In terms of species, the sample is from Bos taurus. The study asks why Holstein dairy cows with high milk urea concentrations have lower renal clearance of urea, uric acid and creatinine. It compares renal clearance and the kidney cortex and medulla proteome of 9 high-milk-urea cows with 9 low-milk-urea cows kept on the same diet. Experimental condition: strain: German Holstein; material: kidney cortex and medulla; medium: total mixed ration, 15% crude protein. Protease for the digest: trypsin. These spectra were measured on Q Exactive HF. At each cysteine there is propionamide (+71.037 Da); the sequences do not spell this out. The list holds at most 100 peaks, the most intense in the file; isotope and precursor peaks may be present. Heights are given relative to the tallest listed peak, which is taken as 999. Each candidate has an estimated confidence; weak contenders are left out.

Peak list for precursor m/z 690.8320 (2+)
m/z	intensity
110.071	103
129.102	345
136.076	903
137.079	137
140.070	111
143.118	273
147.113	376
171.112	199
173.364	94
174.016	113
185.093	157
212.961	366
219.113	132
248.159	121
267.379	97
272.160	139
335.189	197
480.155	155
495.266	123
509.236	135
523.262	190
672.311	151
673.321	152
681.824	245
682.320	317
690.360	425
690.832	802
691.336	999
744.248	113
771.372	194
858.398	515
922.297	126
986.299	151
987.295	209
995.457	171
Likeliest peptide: GLTNHSVYCSTK
Assignment confidence: 0.99
PTMs: only the fixed ones | Calculated mass: 1379.6503 Da | Precursor error: -0.7 ppm | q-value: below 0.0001 | Protein: L-xylulose reductase (DCXR, Q1JP75)
Labelled peaks: 110.071 imm H, 129.102 y1-18, 136.076 imm Y, 137.079 imm Y isotope, 143.118 a2, 147.113 y1, 171.112 b2, 248.159 y2, 272.160 b3, 335.189 y3, 495.266 a5, 509.236 y4, 523.262 b5, 672.311 y5, 681.824 p-18^2+, 682.320 p-17^2+, 690.832 p^2+, 691.336 p^2+ isotope, 771.372 y6, 858.398 y7, 995.457 y8